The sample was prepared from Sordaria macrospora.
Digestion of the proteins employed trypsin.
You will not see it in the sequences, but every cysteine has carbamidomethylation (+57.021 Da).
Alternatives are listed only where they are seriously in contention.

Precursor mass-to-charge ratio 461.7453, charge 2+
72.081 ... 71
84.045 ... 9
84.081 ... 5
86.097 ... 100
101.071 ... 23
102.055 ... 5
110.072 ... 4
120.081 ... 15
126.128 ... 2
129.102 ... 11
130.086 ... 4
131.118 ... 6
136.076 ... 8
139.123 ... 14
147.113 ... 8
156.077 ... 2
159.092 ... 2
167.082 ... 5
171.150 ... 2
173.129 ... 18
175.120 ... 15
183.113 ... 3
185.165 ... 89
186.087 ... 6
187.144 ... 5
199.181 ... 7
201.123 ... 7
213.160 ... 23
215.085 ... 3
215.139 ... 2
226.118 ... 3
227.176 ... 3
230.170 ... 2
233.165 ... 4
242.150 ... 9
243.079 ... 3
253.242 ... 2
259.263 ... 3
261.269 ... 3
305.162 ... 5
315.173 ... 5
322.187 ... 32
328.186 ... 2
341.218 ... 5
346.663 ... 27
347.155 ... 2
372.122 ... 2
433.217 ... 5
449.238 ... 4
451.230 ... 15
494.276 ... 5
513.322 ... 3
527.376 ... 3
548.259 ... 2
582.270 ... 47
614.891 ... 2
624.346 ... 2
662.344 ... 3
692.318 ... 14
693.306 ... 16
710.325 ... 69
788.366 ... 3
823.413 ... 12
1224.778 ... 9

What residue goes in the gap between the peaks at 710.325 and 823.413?
Between the peaks lies a gap of 113.088, matching leucine or isoleucine (L/I), for which the residue mass is 113.084.

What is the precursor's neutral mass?
Evaluating 2 × (m/z − 1.00728) gives 921.476 Da.

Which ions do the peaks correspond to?
72.081 = immonium V, 84.045 = immonium E-H2O, 86.097 = immonium L/I, 101.071 = immonium Q, 102.055 = immonium E, 120.081 = immonium F, 175.120 = y1, 185.165 = a2, 213.160 = b2, 242.150 = internal LQ, 305.162 = y2-NH3, 322.187 = y2, 341.218 = b3, 346.663 = y5-H2O 2+, 347.155 = y5-NH3 2+, 433.217 = y3-H2O, 451.230 = y3, 582.270 = y4, 692.318 = y5-H2O, 693.306 = y5-NH3, 710.325 = y5, 823.413 = y6

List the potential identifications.
VLQMEFR
Confidence: very strong

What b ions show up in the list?
b2 and b3.

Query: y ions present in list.
y1, y2, y3, y4, y5 and y6.

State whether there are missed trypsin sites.
None.

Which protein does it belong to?
Phenylalanine ammonia-lyase (SMACR_05651, A0A8S8ZFE3), residues 524 to 530.